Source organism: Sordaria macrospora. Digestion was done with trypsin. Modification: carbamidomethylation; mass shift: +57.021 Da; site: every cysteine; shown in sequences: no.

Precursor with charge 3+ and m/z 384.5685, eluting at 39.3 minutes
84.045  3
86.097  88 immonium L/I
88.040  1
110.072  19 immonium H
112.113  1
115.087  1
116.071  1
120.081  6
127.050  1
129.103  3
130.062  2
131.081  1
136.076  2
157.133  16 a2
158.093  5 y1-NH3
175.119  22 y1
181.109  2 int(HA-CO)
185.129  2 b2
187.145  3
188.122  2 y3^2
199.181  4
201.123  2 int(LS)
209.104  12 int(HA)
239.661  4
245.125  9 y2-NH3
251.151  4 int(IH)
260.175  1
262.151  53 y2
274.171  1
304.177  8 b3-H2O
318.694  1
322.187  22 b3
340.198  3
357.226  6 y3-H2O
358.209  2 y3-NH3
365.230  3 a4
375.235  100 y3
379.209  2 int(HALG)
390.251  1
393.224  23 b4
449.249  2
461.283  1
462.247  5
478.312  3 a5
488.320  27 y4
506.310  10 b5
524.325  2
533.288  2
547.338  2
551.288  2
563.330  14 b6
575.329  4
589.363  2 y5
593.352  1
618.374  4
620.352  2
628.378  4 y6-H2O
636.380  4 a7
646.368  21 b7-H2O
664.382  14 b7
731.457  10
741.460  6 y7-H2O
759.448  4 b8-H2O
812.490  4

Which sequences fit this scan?
AIHALGTLLSR (99%)

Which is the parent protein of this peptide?
TATA-binding protein interacting (TIP20) domain-containing protein (SMACR_07972, A0A8S8ZMD9), residues 698 to 708.

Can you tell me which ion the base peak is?
Identity of m/z 375.235: y3 - the last 3 residues (LSR), charge 1+.

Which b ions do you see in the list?
b2, b3, b4, b5, b6 and b7.

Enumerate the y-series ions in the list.
y1, y2, y3, y4 and y5.